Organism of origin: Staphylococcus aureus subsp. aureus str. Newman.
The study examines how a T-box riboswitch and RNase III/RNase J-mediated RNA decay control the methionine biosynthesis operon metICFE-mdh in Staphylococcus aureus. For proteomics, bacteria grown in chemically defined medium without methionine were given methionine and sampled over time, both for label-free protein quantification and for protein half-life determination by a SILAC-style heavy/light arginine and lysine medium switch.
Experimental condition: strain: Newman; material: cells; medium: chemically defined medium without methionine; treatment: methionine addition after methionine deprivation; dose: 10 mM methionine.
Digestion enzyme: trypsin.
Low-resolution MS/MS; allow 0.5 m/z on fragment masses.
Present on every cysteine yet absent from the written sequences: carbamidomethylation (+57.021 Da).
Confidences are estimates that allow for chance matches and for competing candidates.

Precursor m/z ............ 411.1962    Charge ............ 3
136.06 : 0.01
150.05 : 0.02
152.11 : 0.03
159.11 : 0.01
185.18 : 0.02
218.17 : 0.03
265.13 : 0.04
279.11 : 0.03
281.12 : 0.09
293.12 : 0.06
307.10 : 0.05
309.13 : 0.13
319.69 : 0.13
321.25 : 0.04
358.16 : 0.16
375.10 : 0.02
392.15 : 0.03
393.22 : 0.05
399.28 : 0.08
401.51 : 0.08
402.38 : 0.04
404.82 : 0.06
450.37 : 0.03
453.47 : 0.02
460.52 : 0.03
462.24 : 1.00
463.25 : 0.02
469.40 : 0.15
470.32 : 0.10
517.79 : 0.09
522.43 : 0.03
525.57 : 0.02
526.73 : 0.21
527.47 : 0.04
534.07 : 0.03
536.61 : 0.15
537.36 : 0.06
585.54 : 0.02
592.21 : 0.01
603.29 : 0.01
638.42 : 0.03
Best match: YEVGEGM(+15.99)EK(+8.01)R(+10.01)
Reliability: low
Lower-ranked matches: n/a
Precursor neutral mass: 1230.567 Da
Peak assignments:
y1: 185.18
a2: 265.13
b2: 293.12
b6-H2O++: 309.13
y2: 321.25
y3: 450.37